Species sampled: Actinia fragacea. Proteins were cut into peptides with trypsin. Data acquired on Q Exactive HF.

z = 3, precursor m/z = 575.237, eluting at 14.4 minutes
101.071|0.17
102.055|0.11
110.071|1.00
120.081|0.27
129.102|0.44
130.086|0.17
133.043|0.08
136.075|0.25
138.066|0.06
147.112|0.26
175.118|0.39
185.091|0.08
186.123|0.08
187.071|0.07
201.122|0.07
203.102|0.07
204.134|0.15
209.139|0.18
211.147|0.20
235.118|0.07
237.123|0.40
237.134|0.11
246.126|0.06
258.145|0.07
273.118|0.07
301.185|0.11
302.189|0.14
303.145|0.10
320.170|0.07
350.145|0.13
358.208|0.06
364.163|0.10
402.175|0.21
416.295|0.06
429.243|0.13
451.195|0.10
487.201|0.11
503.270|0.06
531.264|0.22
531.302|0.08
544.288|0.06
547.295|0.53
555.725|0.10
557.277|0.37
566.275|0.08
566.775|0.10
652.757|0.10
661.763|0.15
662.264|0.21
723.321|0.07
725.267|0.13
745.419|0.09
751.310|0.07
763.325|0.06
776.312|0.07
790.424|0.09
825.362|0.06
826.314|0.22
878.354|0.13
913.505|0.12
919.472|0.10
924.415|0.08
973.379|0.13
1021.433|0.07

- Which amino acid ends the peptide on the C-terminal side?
  Residue: lysine (K).

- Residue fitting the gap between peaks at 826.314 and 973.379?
  For a gap of 147.065, the match is phenylalanine (F), with residue mass 147.068.

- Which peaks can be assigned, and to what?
  imm(H) 110.071
imm(F) 120.081
y1-H2O 129.102
y1-NH3 130.086
imm(C(cam)) 133.043
imm(Y) 136.075
y1 147.112
y2-H2O 186.123
y2 204.134
int HP 235.118
a2 237.123
int HPD 350.145
y3 364.163
b3 402.175
y4 451.195
y12+++ 487.201
y9++ 555.725
y11-H2O++ 652.757
y11++ 661.763
y11++ 13C 662.264
a6 723.321
y6 725.267
b6 751.310
y7 826.314
y8 973.379

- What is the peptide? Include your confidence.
  TYHPDHFTC[Carbamidomethyl]NSC[Carbamidomethyl]GK
ID confidence: 0.99